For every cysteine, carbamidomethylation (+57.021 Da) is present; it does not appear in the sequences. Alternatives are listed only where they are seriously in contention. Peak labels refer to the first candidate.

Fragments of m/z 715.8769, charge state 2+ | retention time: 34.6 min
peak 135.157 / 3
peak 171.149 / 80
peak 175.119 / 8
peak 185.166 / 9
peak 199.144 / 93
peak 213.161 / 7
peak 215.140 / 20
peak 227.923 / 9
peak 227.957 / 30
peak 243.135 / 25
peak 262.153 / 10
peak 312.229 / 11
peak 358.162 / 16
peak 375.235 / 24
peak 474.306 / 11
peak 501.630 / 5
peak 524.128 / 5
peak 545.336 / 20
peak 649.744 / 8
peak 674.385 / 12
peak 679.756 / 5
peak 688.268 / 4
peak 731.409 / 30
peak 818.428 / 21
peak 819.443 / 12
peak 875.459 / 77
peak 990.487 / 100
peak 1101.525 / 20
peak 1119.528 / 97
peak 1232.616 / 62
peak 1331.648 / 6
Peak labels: {"175.12": "y_1", "262.15": "y_2", "375.24": "y_3", "474.31": "y_4", "545.34": "y_5", "674.39": "y_6", "731.41": "y_7", "875.46": "y_9", "990.49": "y_10", "1119.53": "y_11", "1232.62": "y_12", "199.14": "b_2", "312.23": "b_3", "1101.53": "y_11-H2O", "171.15": "a_2", "185.17": "int VI-CO", "213.16": "int VI", "215.14": "int IE-CO", "243.14": "int IE", "358.16": "int IED"}
Likeliest peptide: VVIEDGSGEAVLSR
Probability: 0.99
Modified residues: none | Chemical formula: C60H103N17O23 | Theoretical neutral mass: 1429.7413 Da | Mass error: -1.4 ppm | Matched intensity: 87% | Cleavages seen: 11 of 13 | Residues the ladder does not order: G6-S7

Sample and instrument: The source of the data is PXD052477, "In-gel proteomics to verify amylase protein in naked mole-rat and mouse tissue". Species in the dataset: Mus musculus and Heterocephalus glaber. The sample: extract: in-gel tryptic digest. The proteins underwent trypsin digestion. MS instrument: Orbitrap Exploris 480 | fragmentation: HCD.